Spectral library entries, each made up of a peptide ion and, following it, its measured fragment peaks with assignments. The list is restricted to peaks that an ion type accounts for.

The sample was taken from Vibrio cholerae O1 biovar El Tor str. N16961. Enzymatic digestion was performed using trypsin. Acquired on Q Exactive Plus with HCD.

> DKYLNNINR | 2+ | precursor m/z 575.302
112.087	2 "immonium R-NH3"
136.075	19 "immonium Y"
158.092	2 "y1-NH3+"
175.118	22 "y1+"
226.117	50 "b2-H2O+"
227.102	7 "b2-NH3+"
228.133	1 "int(LN)"
244.128	34 "b2+"
249.158	7 "int(YL-CO)"
272.133	4 "y2-NH3+"
277.152	3 "int(YL)"
289.160	7 "y2+"
379.194	7 "a3+"
385.215	1 "y3-NH3+"
389.180	23 "b3-H2O+"
390.164	5 "b3-NH3+"
402.244	7 "y3+"
407.190	35 "b3+"
492.279	3 "a4+"
499.263	3 "y4-NH3+"
503.253	1 "b4-NH3+"
516.286	40 "y4+"
517.788	5 "y8++"
520.272	11 "b4+"
566.793	5 "prec-NH3++"
613.304	7 "y5-NH3+"
630.328	51 "y5+"
726.390	6 "y6-NH3+"
743.412	73 "y6+"
889.449	9 "y7-NH3+"
906.475	100 "y7+"
Conf.: secure

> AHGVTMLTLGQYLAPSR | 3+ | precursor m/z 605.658
101.071	22 "immonium Q"
104.053	11 "immonium M"
110.071	46 "immonium H"
136.075	96 "immonium Y"
143.117	10 "int(LG-CO)"
157.133	9 "int(LA-CO)"
171.112	9 "int(LG)"
173.128	16 "int(VT-CO)"
175.118	43 "y1+"
185.092	11 "int(PS)"
185.128	14 "int(LA)"
186.087	16 "int(GQ)"
187.143	17 "int(LT-CO)"
197.128	28 "int(LT-H2O)"
201.122	21 "int(VT)"
207.112	16 "y4-NH3++"
209.103	17 "b2+"
215.139	22 "int(LT)"
266.124	14 "b3+"
299.170	9 "int(LGQ)"
342.176	19 "y3-NH3+"
348.192	12 "int(YLA)"
359.203	50 "y3+"
365.191	10 "b4+"
397.204	14 "b8-H2O++"
406.209	12 "b8++"
430.239	91 "y4+"
466.237	12 "b5+"
543.323	100 "y5+"
546.287	17 "b11-H2O++"
579.266	11 "b6-H2O+"
597.279	40 "b6+"
692.349	9 "b7-H2O+"
706.387	80 "y6+"
710.363	42 "b7+"
793.399	61 "b8-H2O+"
811.408	46 "b8+"
817.411	19 "y7-NH3+"
834.441	29 "y7+"
874.445	17 "y8-NH3+"
891.464	77 "y8+"
906.489	11 "b9-H2O+"
981.521	13 "b10+"
1004.547	14 "y9+"
1109.569	16 "b11+"
Conf.: secure